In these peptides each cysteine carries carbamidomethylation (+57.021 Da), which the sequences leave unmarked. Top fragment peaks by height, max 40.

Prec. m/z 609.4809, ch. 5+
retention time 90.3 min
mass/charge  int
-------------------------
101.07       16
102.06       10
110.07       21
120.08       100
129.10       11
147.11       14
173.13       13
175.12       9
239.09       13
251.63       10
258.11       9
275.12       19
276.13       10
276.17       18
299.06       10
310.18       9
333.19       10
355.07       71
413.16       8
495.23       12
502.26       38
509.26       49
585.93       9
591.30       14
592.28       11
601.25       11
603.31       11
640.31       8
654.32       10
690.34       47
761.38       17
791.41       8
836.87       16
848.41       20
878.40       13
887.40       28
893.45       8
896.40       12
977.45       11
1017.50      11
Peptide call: HHSQSTEVQAHPYSTTFQESASTPETR
ID confidence: 90%
Lower-ranked matches: -
Formula: C128H191N39O48
Calculated monoisotopic mass: 3042.3704 Da
Intensity explained: 57%
Bonds covered: 10 of 26
Source protein: Tektin-4 (TEKT4, Q8WW24)
Location: 219-245
Observed mass: 3042.368 Da
Order taken from the database: S3-T16, F17-Q18, P24-E25
Ions assigned: y1 +R (175.12), y2 +T (276.17), y4 +PE (502.26), y4²⁺ (251.63), y5 +T (603.31), y6 +S (690.34), y7 +A (761.38), y8 +S (848.41), y9 +E (977.45), b2 +HH (275.12), b16²⁺ (896.40), b15-H2O²⁺ (836.87), b16-H2O²⁺ (887.40), QE internal (258.11), FQ internal (276.13), immonium Q (101.07), immonium E (102.06), immonium H (110.07), immonium F (120.08)

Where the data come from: Taxonomy: Homo sapiens. Recorded for this sample: material: ejaculated spermatozoa. The proteins underwent trypsin digestion. MS2 fragmentation method: HCD.